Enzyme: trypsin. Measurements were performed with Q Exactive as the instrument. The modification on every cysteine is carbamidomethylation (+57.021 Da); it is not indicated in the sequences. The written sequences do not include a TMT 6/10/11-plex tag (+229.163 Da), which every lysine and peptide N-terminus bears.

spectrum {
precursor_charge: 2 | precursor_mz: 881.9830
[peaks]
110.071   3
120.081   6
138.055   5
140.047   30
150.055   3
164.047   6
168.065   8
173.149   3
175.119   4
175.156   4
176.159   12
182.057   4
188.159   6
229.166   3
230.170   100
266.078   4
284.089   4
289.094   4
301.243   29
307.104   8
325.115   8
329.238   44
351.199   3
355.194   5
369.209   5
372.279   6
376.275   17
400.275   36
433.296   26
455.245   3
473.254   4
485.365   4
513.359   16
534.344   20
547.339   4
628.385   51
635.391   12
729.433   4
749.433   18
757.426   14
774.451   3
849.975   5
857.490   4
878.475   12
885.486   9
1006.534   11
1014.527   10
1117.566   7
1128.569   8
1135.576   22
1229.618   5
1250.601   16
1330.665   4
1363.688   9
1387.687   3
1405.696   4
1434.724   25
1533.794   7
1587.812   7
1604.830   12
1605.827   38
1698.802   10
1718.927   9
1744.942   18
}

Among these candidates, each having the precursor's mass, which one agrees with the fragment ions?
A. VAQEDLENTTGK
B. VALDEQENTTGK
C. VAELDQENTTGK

VALDEQENTTGK, labeled B.

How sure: very high, 99%
Ion assignments:
y1+ 376.275
y2+ 433.296
y3+ 534.344
y4+ 635.391
y5+ 749.433
y6+ 878.475
y7+ 1006.534
y8+ 1135.576
y9+ 1250.601
y10+ 1363.688
y11+ 1434.724
b1+ 329.238
b2+ 400.275
b3+ 513.359
b4+ 628.385
b5+ 757.426
b6+ 885.486
b7+ 1014.527
b8+ 1128.569
b9+ 1229.618
b10+ 1330.665
b11+ 1387.687
y8-H2O+ 1117.566
a1+ 301.243
a2+ 372.279
a3+ 485.365
a5+ 729.433
a6+ 857.490
whole tag 230.170